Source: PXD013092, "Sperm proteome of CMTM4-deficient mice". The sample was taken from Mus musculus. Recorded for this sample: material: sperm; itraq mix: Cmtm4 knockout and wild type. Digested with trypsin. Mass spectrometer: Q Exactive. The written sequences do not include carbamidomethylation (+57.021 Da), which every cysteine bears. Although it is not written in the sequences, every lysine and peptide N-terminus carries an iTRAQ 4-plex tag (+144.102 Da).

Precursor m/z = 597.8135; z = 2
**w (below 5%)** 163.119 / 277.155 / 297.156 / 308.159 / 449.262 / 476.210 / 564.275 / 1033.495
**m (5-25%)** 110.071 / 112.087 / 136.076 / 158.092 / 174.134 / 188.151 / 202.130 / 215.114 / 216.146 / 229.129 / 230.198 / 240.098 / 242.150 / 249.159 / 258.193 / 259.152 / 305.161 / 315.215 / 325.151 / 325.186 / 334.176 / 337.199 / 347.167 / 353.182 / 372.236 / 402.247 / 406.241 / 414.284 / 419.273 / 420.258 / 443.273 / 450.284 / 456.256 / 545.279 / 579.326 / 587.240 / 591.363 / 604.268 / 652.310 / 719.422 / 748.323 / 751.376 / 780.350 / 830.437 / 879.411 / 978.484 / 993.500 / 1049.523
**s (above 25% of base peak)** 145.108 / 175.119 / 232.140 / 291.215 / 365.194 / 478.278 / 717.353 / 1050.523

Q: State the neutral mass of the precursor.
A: The calculation (m/z − 1.00728) × 2 returns 1193.612 Da.

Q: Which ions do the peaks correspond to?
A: Imm-R-NH3 = 112.09 | Imm-Y = 136.08 | whole tag = 145.11 | y1-NH3 = 158.09 | a1 = 174.13 | y1 = 175.12 | b1 = 202.13 | y2-NH3 = 215.11 | y2 = 232.14 | int LQ = 242.15 | int YI-CO = 249.16 | int YI = 277.16 | a2 = 337.20 | y3 = 347.17 | b2 = 365.19 | a3 = 450.28 | y4 = 476.21 | b3 = 478.28 | y5-NH3 = 587.24 | b4 = 591.36 | y5 = 604.27 | y6 = 717.35 | b5 = 719.42 | y7 = 830.44 | y8 = 993.50

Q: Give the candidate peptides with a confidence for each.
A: GYILQEDGR, probability 0.99